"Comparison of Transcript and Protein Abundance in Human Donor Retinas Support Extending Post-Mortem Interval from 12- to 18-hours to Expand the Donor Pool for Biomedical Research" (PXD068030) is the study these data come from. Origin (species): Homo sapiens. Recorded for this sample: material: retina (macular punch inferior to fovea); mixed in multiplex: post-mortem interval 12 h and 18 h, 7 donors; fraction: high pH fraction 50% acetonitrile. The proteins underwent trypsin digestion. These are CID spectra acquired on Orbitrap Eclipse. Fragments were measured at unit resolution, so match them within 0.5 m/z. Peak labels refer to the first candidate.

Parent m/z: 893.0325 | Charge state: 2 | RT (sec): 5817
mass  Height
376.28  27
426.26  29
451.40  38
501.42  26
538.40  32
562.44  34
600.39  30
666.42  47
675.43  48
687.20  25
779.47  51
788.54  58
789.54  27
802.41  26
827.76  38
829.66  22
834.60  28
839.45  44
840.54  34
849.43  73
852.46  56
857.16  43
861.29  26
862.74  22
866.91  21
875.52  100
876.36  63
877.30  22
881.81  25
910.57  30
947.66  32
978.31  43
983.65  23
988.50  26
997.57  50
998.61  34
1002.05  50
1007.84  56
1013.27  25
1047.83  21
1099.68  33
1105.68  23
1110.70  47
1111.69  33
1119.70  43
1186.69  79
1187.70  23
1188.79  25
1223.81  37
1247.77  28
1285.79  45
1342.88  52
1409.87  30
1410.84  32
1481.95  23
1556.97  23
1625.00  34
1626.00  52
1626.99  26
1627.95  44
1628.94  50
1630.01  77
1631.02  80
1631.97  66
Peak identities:
ion	m/z
b(1)	376.28
y(1)	451.40
y(2)	538.40
b(2)	562.44
y(3)	666.42
b(3)	675.43
y(4)	779.47
b(4)	788.54
b(4) 13C	789.54
b(5)	875.52
b(5) 13C	876.36
y(5)	910.57
b(6)-H2O	988.50
y(6)	997.57
y(6) 13C	998.61
y(7)	1110.70
y(7) 13C	1111.69
b(7)	1119.70
y(8)	1223.81
b(8)	1247.77
y(9)	1409.87
y(9) 13C	1410.84
Shortlist:
* (+304.21)-AWLLSMIQSK(+304.21) | confident, 99%
Molecular formula: C70[13C]14H139N15[15N]4O20S | Monoisotopic mass: 1784.0516 Da | Precursor error: -0.6 ppm | Backbone bonds with an ion: 9 of 9 | Protein match: Nuclear RNA export factor 1 (NXF1, Q9UBU9) | Protein's organism: Homo sapiens | Precursor neutral mass: 1784.050 Da